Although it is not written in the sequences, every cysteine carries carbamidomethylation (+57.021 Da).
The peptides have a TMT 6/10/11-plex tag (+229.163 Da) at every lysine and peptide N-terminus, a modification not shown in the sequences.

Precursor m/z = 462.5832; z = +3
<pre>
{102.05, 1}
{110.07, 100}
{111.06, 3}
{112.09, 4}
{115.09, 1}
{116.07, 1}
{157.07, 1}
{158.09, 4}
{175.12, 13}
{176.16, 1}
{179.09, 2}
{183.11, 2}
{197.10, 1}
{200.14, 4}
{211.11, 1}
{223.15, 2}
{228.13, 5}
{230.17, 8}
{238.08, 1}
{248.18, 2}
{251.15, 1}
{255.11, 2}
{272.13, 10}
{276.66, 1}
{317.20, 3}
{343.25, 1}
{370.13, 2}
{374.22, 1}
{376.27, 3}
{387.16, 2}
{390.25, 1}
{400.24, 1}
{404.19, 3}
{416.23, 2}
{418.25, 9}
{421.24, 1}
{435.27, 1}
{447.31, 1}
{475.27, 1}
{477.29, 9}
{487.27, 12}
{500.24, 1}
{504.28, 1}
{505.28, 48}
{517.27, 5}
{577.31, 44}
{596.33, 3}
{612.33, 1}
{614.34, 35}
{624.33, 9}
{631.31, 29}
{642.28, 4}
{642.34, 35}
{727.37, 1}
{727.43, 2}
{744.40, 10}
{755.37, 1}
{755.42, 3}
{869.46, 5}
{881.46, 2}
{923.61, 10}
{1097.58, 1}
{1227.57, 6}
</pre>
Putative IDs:
1. STSHINLDNR	99%
Monoisotopic mass: 1384.7262 Da; Precursor error: +1.1 ppm; Matched intensity: 78%; Bond coverage: 9 of 9; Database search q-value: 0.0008; Precursor neutral mass: 1384.728 Da
Matched peaks:
110.07 Imm-H
112.09 Imm-R-NH3
158.09 y1-NH3
175.12 y1
200.14 int IN-CO
223.15 int HI-CO
228.13 int IN
230.17 intact tag
251.15 int HI
272.13 y2-NH3
317.20 b1
387.16 y3-NH3
390.25 a2
400.24 b2-H2O
404.19 y3
418.25 b2
477.29 a3
487.27 b3-H2O
500.24 y4-NH3
505.28 b3
517.27 y4
614.34 a4
624.33 b4-H2O
631.31 y5
642.34 b4
727.37 y6-NH3
727.43 a5
744.40 y6
755.42 b5
869.46 b6
881.46 y7
1097.58 b8

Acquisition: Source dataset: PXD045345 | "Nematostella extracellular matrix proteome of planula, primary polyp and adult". In terms of species, the sample is from Nematostella vectensis. Recorded for this sample: material: decellularized mesoglea (extracellular matrix). The proteins were cleaved with trypsin. The data come from Q Exactive.